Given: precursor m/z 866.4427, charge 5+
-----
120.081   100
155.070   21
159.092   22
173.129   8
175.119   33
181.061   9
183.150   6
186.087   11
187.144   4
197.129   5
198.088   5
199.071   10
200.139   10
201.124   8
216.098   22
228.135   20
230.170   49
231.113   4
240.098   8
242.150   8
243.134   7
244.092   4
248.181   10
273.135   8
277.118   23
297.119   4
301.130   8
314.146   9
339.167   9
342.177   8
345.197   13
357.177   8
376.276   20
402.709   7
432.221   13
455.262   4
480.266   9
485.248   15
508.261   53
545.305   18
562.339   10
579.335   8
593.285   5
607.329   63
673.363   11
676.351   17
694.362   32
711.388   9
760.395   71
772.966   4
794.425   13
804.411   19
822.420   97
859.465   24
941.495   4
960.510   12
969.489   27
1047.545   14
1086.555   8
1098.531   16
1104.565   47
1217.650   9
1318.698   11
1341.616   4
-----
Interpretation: (tmt)-DYVSQFESSSLGQQLNLNLLENWDTLGSTVSQLQER, probability 90%
Modifications: a TMT 6/10/11-plex tag on the N-terminus
Calculated mass: 4327.1447 Da
Intensity explained: 87%
Backbone bonds with an ion: 18 of 35
From protein: Apolipoprotein A-I (Apoa1, Q00623)
Position in protein: 51-86
Precursor neutral mass: 4327.177 Da
Ions assigned:
175.119: y1
432.221: y3
545.305: y4
673.363: y5
760.395: y6
859.465: y7
960.510: y8
1047.545: y9
1104.565: y10
1217.650: y11
1318.698: y12
345.197: b1
508.261: b2
607.329: b3
694.362: b4
822.420: b5
969.489: b6
1098.531: b7
1086.555: y10-18
676.351: b4-18
804.411: b5-18
1341.616: b10-18
480.266: a2
579.335: a3
794.425: a5
941.495: a6
173.129: internal SL-28
186.087: internal GQ
198.088: internal SQ-18
200.139: internal LN-28
201.124: internal SL
216.098: internal SQ
228.135: internal LN
242.150: internal QL
243.134: internal LE
244.092: internal EN
273.135: internal NW-28
277.118: internal FE
301.130: internal NW
314.146: internal GQQ
339.167: internal LEN-18
342.177: internal NLN
357.177: internal LEN
455.262: internal LNLN
120.081: Imm-F
159.092: Imm-W
230.170: intact tag

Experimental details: The origin of the sample is Mus musculus. Conditions of this sample: material: liver. The proteins were cleaved with trypsin. The peptides were measured on Q Exactive HF.